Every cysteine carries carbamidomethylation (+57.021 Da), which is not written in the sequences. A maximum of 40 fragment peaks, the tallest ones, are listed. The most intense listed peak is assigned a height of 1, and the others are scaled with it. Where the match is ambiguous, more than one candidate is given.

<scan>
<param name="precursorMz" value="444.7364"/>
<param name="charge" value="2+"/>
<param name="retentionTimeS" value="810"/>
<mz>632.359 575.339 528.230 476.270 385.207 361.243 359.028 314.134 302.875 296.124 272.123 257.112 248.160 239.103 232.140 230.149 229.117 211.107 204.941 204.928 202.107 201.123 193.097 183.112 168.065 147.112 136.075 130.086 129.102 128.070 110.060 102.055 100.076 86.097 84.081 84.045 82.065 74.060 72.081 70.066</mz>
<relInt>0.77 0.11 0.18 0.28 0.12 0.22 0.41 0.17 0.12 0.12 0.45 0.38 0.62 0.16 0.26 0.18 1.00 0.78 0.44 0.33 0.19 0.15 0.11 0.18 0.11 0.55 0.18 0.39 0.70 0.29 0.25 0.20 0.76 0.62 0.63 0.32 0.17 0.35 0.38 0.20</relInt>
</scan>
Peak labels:
immonium V	72.08
immonium T	74.06
immonium E-H2O	84.05
immonium K-NH3	84.08
immonium L/I	86.10
immonium E	102.06
a1	128.07
y1-H2O	129.10
y1-NH3	130.09
y1	147.11
a2	229.12
y2-H2O	230.15
b2-H2O	239.10
y2	248.16
b2	257.11
internal GVD	272.12
b3-H2O	296.12
b3	314.13
y3	361.24
internal GVDL	385.21
y4	476.27
b5	528.23
y5	575.34
y6	632.36
First choice: [Delta:H(2)C(2)]-ETGVDLTK
Chance of being right: 0.85
Modifications: an acetaldehyde adduct on the N-terminus
Precursor mass error: -2.0 ppm
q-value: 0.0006
Protein match: Stress-70 protein, mitochondrial (Hspa9, P38647)
Observed mass: 887.458 Da

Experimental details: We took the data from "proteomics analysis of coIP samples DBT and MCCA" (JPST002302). The biological material was derived from Mus musculus. Conditions of this sample: genotype: wild type; treatment: IgG control pull-down. The peptides come from proteins digested with trypsin. The measurements used Q Exactive as the mass spectrometer and HCD for fragmentation.